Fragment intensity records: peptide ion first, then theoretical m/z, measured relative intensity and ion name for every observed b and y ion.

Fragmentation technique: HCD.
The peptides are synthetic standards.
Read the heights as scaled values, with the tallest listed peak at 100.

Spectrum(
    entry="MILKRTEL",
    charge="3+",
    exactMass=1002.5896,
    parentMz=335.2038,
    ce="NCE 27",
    mz_array=np.array([132.1019, 245.1318, 323.6978, 380.2398, 436.7818, 518.2933, 646.3882, 743.4597, 759.4723]),
    intensity_array=np.array([14.0, 4.0, 17.0, 60.0, 36.0, 19.0, 100.0, 1.0, 53.0]),
    assignment=["y1", "b2", "y5^2", "y6^2", "y7^2", "y4", "y5", "b6", "y6"]
)

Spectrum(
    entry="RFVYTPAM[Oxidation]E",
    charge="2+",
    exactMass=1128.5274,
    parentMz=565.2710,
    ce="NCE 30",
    mz_array=np.array([148.0604, 295.0958, 304.1768, 334.1818, 366.1329, 382.7081, 403.2452, 418.2267, 463.1857, 491.7444, 564.2334, 566.3085, 667.3562, 764.4090, 835.4461, 982.4815]),
    intensity_array=np.array([27.0, 68.0, 1.0, 4.0, 5.0, 11.0, 10.0, 9.0, 51.0, 4.0, 9.0, 19.0, 100.0, 3.0, 94.0, 13.0]),
    assignment=["y1", "y2", "b2", "b5^2", "y3", "b6^2", "b3", "b7^2", "y4", "b8^2", "y5", "b4", "b5", "b6", "b7", "b8"]
)

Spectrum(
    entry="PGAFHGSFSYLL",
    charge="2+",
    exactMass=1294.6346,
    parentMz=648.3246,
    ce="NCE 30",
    mz_array=np.array([132.1019, 155.0815, 226.1186, 245.1860, 327.6534, 373.1870, 401.1876, 444.7036, 510.2459, 526.2352, 567.2674, 582.7773, 654.2994, 801.3679, 888.3999, 923.4622, 1051.4633, 1070.5305, 1164.5472, 1198.5891]),
    intensity_array=np.array([29.0, 5.0, 6.0, 54.0, 3.0, 2.0, 11.0, 45.0, 16.0, 27.0, 5.0, 6.0, 10.0, 15.0, 52.0, 2.0, 100.0, 2.0, 21.0, 2.0]),
    assignment=["y1", "b2", "b3", "y2", "b7^2", "b4", "b8^2", "b9^2", "b5", "b10^2", "b6", "b11^2", "b7", "b8", "b9", "y8", "b10", "y9", "b11", "y11"]
)

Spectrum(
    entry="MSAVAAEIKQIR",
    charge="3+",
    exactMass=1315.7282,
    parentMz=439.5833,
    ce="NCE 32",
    mz_array=np.array([175.1190, 219.0798, 272.6819, 288.2030, 290.1169, 329.2239, 393.7452, 416.2616, 429.2638, 464.7823, 514.3166, 544.3566, 549.8351, 593.3511, 657.4406, 786.4832, 857.5203, 928.5574, 1027.6259]),
    intensity_array=np.array([16.0, 16.0, 3.0, 8.0, 5.0, 12.0, 7.0, 29.0, 39.0, 83.0, 41.0, 57.0, 23.0, 34.0, 55.0, 56.0, 75.0, 100.0, 10.0]),
    assignment=["y1", "b2", "y4^2", "y2", "b3", "y5^2", "y6^2", "y3", "y7^2", "y8^2", "y9^2", "y4", "y10^2", "y11^2", "y5", "y6", "y7", "y8", "y9"]
)

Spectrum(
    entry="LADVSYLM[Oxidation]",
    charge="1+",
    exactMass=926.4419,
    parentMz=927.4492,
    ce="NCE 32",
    mz_array=np.array([166.0532, 185.1284, 279.1373, 300.1554, 399.2238, 442.2006, 486.2558, 529.2327, 649.3192]),
    intensity_array=np.array([83.0, 11.0, 100.0, 74.0, 9.0, 26.0, 16.0, 14.0, 14.0]),
    assignment=["y1", "b2", "y2", "b3", "b4", "y3", "b5", "y4", "b6"]
)